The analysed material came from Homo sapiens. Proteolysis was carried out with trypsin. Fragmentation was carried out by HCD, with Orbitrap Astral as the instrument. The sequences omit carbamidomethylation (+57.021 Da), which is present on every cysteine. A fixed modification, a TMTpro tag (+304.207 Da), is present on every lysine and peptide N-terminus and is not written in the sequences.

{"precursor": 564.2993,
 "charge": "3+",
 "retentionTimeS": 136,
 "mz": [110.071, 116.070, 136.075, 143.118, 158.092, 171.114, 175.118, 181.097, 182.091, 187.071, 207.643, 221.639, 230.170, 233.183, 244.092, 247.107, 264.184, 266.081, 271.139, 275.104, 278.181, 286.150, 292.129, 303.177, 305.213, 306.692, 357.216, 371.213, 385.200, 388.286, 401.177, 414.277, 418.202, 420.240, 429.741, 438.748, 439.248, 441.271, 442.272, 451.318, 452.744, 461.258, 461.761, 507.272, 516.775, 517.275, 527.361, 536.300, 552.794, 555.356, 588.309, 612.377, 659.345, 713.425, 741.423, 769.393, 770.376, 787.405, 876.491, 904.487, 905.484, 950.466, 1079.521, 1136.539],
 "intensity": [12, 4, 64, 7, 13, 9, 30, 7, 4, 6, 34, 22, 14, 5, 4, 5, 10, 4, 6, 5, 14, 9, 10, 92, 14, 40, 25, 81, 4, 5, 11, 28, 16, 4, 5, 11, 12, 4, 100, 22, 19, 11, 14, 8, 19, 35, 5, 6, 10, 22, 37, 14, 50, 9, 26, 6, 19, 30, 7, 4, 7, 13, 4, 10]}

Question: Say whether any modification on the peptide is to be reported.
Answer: No modifications to list.

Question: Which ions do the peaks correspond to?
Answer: 110.071: imm(H) | 136.075: imm(Y) | 143.118: internal LG-CO | 158.092: y1-NH3 | 171.114: internal LG | 175.118: y1 | 187.071: internal GE | 221.639: b1^2 | 244.092: internal DGA | 271.139: internal QAA | 278.181: b2^2 | 286.150: y3-NH3 | 292.129: internal YQ | 303.177: y3 | 305.213: tag ion | 306.692: b3^2 | 371.213: b4^2 | 385.200: y8-H2O^2 | 401.177: y4-NH3 | 414.277: a1 | 418.202: y4 | 442.272: b1 | 452.744: b5^2 | 516.775: b6^2 | 517.275: y5 | 527.361: a2 | 555.356: b2 | 588.309: y6 | 612.377: b3 | 659.345: y7 | 713.425: a4 | 741.423: b4 | 769.393: y8-H2O | 770.376: y8-NH3 | 787.405: y8 | 876.491: a5 | 904.487: b5 | 950.466: y9 | 1136.539: y11

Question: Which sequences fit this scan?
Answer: HLGEYQAAVDGAR, 0.99

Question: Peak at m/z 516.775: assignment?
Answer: The annotation at m/z 516.775 is b6^2, which stands for the first 6 residues (HLGEYQ), charge 2+.

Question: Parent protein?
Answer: Clathrin heavy chain 1 (CLTC, Q00610), residues 1233 to 1245.

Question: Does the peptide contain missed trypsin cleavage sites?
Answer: None.